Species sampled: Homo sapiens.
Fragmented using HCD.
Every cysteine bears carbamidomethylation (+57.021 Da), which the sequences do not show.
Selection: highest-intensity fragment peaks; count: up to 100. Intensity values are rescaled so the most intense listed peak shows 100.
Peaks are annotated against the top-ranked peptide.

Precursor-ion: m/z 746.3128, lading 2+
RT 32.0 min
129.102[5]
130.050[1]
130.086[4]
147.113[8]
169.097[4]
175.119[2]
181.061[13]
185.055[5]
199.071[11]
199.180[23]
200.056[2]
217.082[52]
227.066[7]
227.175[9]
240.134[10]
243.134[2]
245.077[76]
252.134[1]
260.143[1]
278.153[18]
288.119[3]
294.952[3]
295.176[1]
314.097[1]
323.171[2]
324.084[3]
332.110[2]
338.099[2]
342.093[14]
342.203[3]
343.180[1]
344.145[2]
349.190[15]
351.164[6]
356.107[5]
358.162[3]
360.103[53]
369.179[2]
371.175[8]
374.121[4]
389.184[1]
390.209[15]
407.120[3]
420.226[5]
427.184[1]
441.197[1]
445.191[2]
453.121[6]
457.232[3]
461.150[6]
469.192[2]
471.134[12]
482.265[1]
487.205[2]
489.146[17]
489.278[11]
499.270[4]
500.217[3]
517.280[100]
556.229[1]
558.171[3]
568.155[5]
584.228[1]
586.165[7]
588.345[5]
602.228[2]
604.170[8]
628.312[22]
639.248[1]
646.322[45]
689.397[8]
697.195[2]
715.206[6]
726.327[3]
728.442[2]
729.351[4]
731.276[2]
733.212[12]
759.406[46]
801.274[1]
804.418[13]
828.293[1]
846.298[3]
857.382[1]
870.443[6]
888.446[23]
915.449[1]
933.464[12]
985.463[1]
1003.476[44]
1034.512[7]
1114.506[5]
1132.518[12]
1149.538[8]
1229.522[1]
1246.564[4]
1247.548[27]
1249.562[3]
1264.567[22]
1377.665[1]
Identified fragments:
  517.28 y5
  245.08 b2
  360.10 b3
  217.08 a2
  759.41 y7
  646.32 y6
  1003.48 y9
  1247.55 y11
  888.45 y8
  628.31 y6-H2O
  278.15 y2
  489.15 b4
  349.19 y3
  342.09 b3-H2O
  1132.52 y10
  733.21 b6
  471.13 b4-H2O
  240.13 PAA internal
  147.11 y1
  604.17 b5
  371.18 PAAM internal
  586.17 b5-H2O
  227.07 b2-H2O
  461.15 a4
  870.44 y8-H2O
  715.21 b6-H2O
  356.11 EDE-H2O internal
  420.23 y4
  129.10 y1-H2O
  1114.51 y10-H2O
  374.12 EDE internal
  130.09 y1-NH3
  169.10 PA internal
  358.16 DEI internal
  846.30 b7
  369.18 EPAA internal
  332.11 a3
  487.21 EDEI internal
  243.13 EI internal
  985.46 y9-H2O
  828.29 b7-H2O
  260.14 y2-H2O
Candidates:
#1 DEDEDEIEPAAMK (confidence 0.99)
Modifications: none; Formula: C60H94N14O28S; Theoretical neutral mass: 1490.6083 Da; Precursor mass error: +1.9 ppm; Protein: Nucleolin (NCL, P19338); Protein positions: 164-176; Measured neutral mass: 1490.611 Da; Residues the ladder does not order: D1-E2